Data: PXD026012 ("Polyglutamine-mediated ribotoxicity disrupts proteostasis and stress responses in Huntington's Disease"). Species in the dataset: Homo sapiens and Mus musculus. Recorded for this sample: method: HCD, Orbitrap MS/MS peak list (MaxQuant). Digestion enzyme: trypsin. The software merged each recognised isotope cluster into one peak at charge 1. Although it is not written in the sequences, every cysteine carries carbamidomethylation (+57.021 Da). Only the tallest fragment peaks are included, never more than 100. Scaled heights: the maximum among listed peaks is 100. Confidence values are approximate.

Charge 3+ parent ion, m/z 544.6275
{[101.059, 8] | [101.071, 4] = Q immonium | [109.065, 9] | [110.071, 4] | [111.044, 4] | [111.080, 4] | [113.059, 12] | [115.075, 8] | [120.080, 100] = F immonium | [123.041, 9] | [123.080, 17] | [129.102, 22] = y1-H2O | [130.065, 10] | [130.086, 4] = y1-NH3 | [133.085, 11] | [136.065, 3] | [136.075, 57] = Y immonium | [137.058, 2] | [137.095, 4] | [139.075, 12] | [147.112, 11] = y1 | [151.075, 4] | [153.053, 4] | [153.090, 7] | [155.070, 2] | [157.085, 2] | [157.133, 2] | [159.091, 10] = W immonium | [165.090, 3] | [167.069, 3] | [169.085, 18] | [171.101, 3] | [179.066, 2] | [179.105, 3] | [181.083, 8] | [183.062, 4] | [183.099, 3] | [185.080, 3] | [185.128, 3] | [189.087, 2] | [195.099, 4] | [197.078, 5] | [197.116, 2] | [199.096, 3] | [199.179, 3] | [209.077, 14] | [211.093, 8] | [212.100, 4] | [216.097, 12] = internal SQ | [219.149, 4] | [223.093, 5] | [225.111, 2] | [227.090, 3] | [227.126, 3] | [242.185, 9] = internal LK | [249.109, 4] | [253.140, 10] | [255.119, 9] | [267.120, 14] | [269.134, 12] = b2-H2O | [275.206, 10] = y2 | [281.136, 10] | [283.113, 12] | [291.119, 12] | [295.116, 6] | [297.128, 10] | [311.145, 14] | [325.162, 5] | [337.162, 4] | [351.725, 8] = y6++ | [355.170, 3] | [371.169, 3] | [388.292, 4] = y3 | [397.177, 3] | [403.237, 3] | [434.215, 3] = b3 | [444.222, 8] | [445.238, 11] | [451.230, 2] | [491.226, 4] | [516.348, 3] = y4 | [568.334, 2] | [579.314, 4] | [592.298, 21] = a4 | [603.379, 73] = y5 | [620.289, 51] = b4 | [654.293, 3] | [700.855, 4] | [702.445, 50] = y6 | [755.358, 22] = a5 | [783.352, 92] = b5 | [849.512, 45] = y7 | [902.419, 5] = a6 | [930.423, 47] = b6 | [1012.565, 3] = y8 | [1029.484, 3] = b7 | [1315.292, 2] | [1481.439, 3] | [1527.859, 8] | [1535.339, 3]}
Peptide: [+43.0058]-SRFWYFVSQLKK
Probability: 85%
Runners-up: none
PTMs: carbamylation on the N-terminus
Molecular formula: C79H114N20O18
Mass error: -0.8 ppm
Backbone bonds with an ion: 9 of 11
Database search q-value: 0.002